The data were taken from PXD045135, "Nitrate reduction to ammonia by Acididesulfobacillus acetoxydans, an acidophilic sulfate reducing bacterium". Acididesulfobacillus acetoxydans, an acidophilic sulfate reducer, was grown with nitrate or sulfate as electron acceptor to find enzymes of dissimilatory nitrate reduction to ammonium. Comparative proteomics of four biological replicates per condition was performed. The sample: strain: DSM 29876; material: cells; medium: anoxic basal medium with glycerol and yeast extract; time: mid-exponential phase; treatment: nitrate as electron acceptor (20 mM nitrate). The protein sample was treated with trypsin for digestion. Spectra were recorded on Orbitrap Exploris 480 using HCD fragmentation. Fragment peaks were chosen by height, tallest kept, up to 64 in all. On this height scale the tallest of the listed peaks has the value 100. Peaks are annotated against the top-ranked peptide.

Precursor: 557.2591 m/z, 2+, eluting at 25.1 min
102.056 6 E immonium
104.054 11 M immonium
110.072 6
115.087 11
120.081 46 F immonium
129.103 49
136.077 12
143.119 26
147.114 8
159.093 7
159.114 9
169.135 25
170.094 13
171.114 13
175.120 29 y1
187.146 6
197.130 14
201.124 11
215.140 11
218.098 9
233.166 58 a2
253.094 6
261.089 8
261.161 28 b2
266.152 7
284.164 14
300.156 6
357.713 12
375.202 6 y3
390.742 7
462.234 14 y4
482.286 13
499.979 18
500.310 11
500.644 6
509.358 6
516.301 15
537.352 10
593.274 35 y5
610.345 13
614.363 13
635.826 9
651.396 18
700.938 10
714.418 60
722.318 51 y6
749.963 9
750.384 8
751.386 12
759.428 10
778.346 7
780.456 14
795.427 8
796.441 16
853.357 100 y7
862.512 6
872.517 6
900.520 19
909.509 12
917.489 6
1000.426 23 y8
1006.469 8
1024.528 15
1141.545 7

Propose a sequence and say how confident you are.
LFMEMSAER
Match confidence: 0.99
Competing matches: none in contention
Likely co-fragmented peptide: NMESWDEGLQGIHR (3+, m/z 557.93): y4 482.29, y5 610.35, y7 780.46, y9 1024.53